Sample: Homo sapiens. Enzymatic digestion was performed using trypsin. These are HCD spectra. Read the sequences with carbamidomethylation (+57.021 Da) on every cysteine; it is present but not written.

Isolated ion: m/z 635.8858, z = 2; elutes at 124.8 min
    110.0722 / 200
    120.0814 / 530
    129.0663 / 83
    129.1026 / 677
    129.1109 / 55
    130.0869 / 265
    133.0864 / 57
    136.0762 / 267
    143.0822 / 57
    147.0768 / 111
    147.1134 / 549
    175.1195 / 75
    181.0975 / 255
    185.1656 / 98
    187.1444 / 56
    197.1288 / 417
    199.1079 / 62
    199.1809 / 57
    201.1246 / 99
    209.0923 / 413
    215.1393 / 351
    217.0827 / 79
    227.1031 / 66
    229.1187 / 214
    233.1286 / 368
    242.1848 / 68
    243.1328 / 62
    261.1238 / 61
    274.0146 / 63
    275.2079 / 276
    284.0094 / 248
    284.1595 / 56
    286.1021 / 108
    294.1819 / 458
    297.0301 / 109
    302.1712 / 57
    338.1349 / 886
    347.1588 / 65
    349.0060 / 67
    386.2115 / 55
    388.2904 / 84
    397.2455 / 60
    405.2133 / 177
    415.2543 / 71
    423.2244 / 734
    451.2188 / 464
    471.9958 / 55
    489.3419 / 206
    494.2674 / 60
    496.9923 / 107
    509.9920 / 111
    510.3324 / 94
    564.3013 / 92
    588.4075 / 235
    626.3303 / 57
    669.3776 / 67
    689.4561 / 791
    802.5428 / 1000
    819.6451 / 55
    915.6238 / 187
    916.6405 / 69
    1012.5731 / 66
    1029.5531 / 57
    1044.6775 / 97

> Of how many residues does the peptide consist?
Residue count: 11.

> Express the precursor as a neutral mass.
The calculation (m/z − 1.00728) × 2 returns 1269.757 Da.

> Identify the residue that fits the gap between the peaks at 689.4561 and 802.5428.
Taking the difference yields 113.0867, in agreement with leucine or isoleucine (L/I), residue mass 113.0841.

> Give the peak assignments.
147.1134 (y(1)), 275.2079 (y(2)), 388.2904 (y(3)), 489.3419 (y(4)), 588.4075 (y(5)), 689.4561 (y(6)), 802.5428 (y(7)), 915.6238 (y(8)), 1044.6775 (y(9)), 227.1031 (b(2)), 129.1026 (y(1)-H2O), 130.0869 (y(1)-NH3), 209.0923 (b(2)-H2O), 338.1349 (b(3)-H2O), 451.2188 (b(4)-H2O), 564.3013 (b(5)-H2O), 199.1079 (a(2)), 187.1444 (int IT-CO), 197.1288 (int IT-H2O), 201.1246 (int TV), 215.1393 (int IT), 242.1848 (int LK), 243.1328 (int EI), 284.1595 (int TVT-H2O), 302.1712 (int TVT), 415.2543 (int ITVT)

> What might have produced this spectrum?
- EPEIITVTLKK [0.99]